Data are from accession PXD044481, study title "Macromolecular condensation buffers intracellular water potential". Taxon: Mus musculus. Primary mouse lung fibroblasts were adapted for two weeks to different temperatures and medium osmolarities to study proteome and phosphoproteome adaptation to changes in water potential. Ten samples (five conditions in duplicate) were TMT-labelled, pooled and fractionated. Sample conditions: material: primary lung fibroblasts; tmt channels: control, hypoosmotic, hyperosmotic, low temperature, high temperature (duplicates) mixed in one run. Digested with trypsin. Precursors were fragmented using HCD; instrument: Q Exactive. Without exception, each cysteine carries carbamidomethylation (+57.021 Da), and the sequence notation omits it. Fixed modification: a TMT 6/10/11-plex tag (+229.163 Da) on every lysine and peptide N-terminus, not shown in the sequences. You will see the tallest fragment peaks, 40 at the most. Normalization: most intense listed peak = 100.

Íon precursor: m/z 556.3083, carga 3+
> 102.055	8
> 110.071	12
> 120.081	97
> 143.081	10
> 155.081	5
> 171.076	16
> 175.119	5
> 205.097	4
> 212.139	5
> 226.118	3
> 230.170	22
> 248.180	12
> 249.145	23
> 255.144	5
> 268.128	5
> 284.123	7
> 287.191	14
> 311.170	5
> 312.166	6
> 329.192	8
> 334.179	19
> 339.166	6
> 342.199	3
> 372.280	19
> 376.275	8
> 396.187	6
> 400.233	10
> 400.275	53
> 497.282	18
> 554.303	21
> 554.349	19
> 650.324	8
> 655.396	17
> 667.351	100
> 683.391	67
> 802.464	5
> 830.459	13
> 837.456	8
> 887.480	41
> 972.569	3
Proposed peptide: GLPGEFGLP[Oxidation]GPAGPR - fairly confident
Molecular formula: C73[13C]4H120N19[15N]O21
Precursor error: -0.6 ppm
Matched intensity: 93%
Bond coverage: 12 of 14
Protein: Collagen alpha-2(I) chain (Col1a2, Q01149)
Precursor neutral mass: 1665.903 Da
Order not fixed by the main ion series: P3-G4, G13-P14
Assignments: y1 +R 175.119, y3 +GP 329.192, y4 +A 400.233, y5 +P 497.282, y5++ 249.145, y6 +G 554.303, y7 +P[Oxidation] 667.351, y7++ 334.179, y9 +GL 837.456, b1 +G 287.191, b2 +L 400.275, b4 +PG 554.349, b5 +E 683.391, b6 +F 830.459, b7 +G 887.480, y2-NH3 255.144, y3-NH3 312.166, y7-NH3 650.324, a2 372.280, a5 655.396, a6 802.464, int P[Oxidation]G-CO 143.081, int PG 155.081, int P[Oxidation]G 171.076, int FG 205.097, int GPA 226.118, int P[Oxidation]GP 268.128, int PGE 284.123, int P[Oxidation]GPA 339.166, int P[Oxidation]GPAG 396.187, immonium E 102.055, immonium F 120.081, cleaved tag 230.170